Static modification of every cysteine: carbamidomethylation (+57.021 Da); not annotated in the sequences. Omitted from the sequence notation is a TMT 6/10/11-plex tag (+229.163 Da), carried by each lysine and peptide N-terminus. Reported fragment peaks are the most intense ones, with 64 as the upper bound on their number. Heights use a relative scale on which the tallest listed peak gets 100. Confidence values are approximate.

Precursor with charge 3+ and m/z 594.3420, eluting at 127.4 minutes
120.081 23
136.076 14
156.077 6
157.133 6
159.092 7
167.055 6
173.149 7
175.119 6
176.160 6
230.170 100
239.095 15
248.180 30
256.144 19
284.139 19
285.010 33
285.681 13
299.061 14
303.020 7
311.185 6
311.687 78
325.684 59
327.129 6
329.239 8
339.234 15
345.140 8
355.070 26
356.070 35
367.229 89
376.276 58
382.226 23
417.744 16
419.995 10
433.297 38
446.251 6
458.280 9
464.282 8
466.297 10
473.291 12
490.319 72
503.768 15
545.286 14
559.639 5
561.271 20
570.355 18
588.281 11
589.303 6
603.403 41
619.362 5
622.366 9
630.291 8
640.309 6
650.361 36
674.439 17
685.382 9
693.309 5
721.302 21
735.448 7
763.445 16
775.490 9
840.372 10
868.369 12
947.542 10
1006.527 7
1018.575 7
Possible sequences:
  HPWIAGDTALNK (99%)
PTMs: only the fixed ones
Theoretical neutral mass: 1780.0037 Da
Precursor mass error: +0.2 ppm
Bond coverage: 11 of 11
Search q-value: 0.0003
Stretches of unproven order: none
Peak identities:
y1+ 376.276
y2+ 490.319
y3+ 603.403
y4+ 674.439
y5+ 775.490
y7+ 947.542
y8+ 1018.575
b1+ 367.229
b2+ 464.282
b3+ 650.361
b3++ 325.684
b4+ 763.445
b4++ 382.226
b5++ 417.744
b6++ 446.251
b7+ 1006.527
b7++ 503.768
y2-NH3+ 473.291
b8-H2O++ 545.286
a1+ 339.234
a3+ 622.366
a4+ 735.448
internal PW-CO 256.144
internal PW 284.139
internal AGDT 345.140
internal PWIAGD 640.309
immonium W 159.092
tag ion 230.170

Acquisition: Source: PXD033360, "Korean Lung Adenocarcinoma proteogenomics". The sample was sourced from Homo sapiens. Sample conditions: material: lung tissue; clinical group: never-smoker lung adenocarcinoma without EGFR or ALK alteration; extract: tryptic peptides, high-pH reversed-phase fraction, global proteome; fraction: 12. Proteolytic enzyme: trypsin. Instrument: Q Exactive (fragmentation by HCD).